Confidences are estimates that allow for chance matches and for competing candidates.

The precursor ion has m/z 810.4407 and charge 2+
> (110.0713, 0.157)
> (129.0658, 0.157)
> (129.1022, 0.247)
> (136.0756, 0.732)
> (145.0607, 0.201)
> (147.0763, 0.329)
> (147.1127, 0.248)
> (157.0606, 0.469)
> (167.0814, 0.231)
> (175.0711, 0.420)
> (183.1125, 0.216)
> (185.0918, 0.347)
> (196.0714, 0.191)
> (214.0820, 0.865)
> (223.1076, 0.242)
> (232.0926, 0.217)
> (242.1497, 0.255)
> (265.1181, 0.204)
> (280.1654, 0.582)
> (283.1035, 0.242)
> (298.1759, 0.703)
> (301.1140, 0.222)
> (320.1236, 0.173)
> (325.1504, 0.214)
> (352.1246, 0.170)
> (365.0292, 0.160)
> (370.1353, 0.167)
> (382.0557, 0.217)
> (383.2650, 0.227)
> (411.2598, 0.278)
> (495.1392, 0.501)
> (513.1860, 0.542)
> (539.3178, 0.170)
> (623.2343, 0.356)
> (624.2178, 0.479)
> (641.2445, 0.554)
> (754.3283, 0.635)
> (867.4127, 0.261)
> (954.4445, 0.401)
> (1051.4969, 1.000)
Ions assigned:
110.07 imm H
129.10 y1-H2O
147.11 y1
183.11 a2
325.15 b3
Top hit: (-17.03)-QVNQSLLELHGIASK (prob. 0.60)

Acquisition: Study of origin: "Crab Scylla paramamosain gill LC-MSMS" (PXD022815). This sample is of Scylla paramamosain origin. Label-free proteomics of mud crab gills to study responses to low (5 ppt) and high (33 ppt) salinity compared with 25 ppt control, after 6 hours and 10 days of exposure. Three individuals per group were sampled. For digestion, trypsin was used. Peptides were fragmented with HCD and the spectra were recorded on Orbitrap Fusion Lumos.